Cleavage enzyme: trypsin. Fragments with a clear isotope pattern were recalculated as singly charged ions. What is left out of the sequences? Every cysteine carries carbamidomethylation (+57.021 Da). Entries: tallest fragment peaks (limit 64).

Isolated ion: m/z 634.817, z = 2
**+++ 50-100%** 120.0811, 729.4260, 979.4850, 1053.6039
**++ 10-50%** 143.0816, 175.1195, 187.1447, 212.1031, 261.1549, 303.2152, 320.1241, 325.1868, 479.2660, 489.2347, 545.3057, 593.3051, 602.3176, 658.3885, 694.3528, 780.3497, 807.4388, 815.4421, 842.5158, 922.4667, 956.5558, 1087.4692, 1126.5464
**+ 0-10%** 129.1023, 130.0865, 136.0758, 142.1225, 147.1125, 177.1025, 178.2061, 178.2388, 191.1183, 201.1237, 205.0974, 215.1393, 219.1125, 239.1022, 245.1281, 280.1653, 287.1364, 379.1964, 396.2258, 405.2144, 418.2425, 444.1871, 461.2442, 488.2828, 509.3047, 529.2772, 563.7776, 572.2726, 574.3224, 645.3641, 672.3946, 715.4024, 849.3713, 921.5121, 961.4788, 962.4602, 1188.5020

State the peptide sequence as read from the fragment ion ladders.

The precursor at m/z 634.817, charge 2+, has a neutral mass of 1267.619 Da.

y series read C-terminus first; origin at water plus a proton (19.018):
y1 147.1125: +128.0947 = K
y2 261.1549: +114.0424 = N
y4 479.2660: +218.1111 = a mass that would fit A + F
y5 593.3051: +114.0391 = N
y6 694.3528: +101.0477 = T
y7 807.4388: +113.0860 = L/I
y8 922.4667: +115.0279 = D
y9 979.4850: +57.0183 = G
y10 1126.5464: +147.0614 = F
Interval from the last y ion to the full peptide (MH+): 142.08 = perhaps A + A

Result: (142.08 Da)FGDLTN(218.1111 Da)NK, incomplete where a mass is shown. L = Leu or Ile.

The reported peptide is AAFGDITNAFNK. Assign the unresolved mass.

- AA: calculated 142.074, observed 142.08
- AF: calculated 218.106, observed 218.1111
Calculated mass 1267.620 Da; observed 1267.619 Da.

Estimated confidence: 0.99
Fragment annotation: y1 at 147.1125, y2 at 261.1549, y4 at 479.2660, y5 at 593.3051, y6 at 694.3528, y7 at 807.4388, y8 at 922.4667, y9 at 979.4850, y10 at 1126.5464, y10++ at 563.7776, b2 at 143.0816, y1-H2O at 129.1023, y1-NH3 at 130.0865, y9-H2O at 961.4788, y9-NH3 at 962.4602, b5-H2O at 444.1871, internal TNA at 287.1364, internal FGD at 320.1241, imm. F at 120.0811